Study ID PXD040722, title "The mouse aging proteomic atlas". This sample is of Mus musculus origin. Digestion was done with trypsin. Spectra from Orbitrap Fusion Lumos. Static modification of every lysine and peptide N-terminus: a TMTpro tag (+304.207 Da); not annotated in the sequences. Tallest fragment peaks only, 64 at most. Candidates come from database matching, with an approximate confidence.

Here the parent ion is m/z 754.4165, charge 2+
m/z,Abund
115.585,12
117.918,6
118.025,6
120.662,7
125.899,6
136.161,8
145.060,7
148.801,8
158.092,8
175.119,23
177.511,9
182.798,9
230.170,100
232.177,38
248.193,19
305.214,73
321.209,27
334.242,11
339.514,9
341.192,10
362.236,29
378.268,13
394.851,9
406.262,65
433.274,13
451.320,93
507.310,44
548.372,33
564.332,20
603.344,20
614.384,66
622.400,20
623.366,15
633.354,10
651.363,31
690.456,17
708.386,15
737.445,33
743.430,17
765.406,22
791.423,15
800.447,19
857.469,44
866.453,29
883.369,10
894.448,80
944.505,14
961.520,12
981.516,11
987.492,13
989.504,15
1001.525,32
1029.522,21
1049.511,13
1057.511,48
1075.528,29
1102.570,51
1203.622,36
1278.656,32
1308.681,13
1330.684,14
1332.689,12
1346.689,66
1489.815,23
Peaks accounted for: 451.320: y1 +K, 614.384: y2 +Y, 743.430: y3 +E, 800.447: y4 +G, 857.469: y5 +G, 944.505: y6 +S, 1001.525: y7 +G, 1102.570: y8 +T, 406.262: b1 +T, 507.310: b2 +T, 564.332: b3 +G, 651.363: b4 +S, 708.386: b5 +G, 765.406: b6 +G, 894.448: b7 +E, 1057.511: b8 +Y, 633.354: b4-18, 378.268: a1, 623.366: a4, 866.453: a7, 1029.522: a8, 145.060: int. GS, 305.214: cleaved tag
Candidates:
  TTGSGGEYK 99%
Molecular formula: C53[13C]14H108N12[15N]4O22; Error: +0.6 ppm; Backbone bonds with an ion: 8 of 8; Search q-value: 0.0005; Source protein: Acyl-CoA synthetase short-chain family member 3, mitochondrial (Acss3, Q14DH7); Location: 50-58; Taxon: Mus musculus; Cleavage: one end was not made by the enzyme; Order not fixed by the main ion series: none